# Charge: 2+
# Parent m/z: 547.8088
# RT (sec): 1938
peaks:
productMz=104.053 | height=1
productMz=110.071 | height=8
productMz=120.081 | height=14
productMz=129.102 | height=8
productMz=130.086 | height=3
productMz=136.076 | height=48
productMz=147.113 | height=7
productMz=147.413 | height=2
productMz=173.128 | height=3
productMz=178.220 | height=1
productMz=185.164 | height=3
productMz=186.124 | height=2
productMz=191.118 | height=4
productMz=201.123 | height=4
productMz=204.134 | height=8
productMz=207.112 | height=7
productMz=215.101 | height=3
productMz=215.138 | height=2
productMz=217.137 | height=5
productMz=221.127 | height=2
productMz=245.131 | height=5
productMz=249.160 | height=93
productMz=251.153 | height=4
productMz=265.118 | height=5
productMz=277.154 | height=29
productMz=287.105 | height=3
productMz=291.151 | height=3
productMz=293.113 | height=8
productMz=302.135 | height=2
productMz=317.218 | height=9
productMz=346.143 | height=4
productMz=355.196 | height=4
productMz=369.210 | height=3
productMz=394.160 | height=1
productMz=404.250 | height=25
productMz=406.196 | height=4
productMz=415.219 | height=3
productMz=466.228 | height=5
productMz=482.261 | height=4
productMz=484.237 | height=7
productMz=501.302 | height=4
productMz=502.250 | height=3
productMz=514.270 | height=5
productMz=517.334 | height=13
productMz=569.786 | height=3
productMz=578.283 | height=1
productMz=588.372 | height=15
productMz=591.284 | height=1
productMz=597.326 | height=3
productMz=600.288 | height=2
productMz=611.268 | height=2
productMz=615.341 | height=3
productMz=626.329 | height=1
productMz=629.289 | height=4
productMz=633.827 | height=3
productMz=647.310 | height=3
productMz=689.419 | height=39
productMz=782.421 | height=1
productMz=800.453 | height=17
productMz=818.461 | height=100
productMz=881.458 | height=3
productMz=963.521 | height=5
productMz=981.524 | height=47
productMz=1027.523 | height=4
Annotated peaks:
- 129.102: y1-H2O+
- 130.086: y1-NH3+
- 136.076: imm. Y
- 147.113: y1+
- 173.128: internal IS-CO
- 186.124: y2-H2O+
- 201.123: internal IS
- 204.134: y2+
- 249.160: a2+
- 265.118: internal YE-CO
- 277.154: b2+
- 293.113: internal YE
- 302.135: internal ETA
- 317.218: y3+
- 394.160: internal YET
- 404.250: y4+
- 406.196: b3+
- 415.219: internal ETAI
- 482.261: y9-H2O++
- 517.334: y5+
- 578.283: b5+
- 588.372: y6+
- 689.419: y7+
- 800.453: y8-H2O+
- 818.461: y8+
- 963.521: y9-H2O+
- 981.524: y9+
Assignment: IYETAISLGK
Confidence: 99%
Modifications: none; Calculated mass: 1093.6019 Da; Explained intensity: 79%; Backbone bonds with an ion: 9 of 9; Measured neutral mass: 1093.603 Da

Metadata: The sample: run type: standard; material: synthetic tryptic peptide pool. MS instrument: Orbitrap Fusion ETD | fragmentation: HCD. No biological sample was used; the peptides were synthesised.